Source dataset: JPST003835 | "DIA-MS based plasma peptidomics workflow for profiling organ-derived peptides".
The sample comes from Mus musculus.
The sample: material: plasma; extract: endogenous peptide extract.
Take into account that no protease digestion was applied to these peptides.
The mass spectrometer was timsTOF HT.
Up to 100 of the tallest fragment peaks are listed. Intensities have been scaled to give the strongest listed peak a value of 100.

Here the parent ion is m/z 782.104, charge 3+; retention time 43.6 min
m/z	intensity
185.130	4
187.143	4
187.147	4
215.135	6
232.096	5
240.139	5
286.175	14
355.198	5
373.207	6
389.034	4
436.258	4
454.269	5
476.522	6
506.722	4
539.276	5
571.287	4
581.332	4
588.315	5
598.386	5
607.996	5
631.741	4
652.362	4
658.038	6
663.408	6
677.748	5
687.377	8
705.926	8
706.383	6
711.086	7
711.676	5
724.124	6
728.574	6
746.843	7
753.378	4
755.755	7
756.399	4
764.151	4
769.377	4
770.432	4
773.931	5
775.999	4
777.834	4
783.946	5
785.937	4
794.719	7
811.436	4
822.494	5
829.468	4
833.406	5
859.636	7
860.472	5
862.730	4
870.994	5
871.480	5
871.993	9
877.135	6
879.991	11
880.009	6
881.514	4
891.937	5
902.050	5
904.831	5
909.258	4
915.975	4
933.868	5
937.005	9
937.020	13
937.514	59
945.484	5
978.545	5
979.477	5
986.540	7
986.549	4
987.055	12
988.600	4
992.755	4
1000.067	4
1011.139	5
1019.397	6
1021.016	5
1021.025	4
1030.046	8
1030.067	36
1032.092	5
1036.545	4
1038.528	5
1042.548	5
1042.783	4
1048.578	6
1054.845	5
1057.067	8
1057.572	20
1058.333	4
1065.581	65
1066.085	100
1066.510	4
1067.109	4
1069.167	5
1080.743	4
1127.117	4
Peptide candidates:
- TLASVNTDFAFSLYKKLALKN | 0.90
Modifications: none | Monoisotopic mass: 2343.2838 Da | Bond coverage: 6 of 20 | Protein's organism: Mus musculus | Residues the ladder does not order: T1-L2, D8-N21
Assigned peaks: 187.143 = a2+; 215.135 = b2+; 286.175 = b3+; 355.198 = b4-H2O+; 373.207 = b4+; 454.269 = b5-H2O+; 829.468 = y14++; 870.994 = y15-H2O++; 871.480 = y15-NH3++; 879.991 = y15++; 937.020 = y16++; 986.549 = y17++; 1030.067 = y18++; 1057.067 = y19-NH3++; 1057.572 = y19-NH3++ iso1; 1065.581 = y19++; 1066.085 = y19++ iso1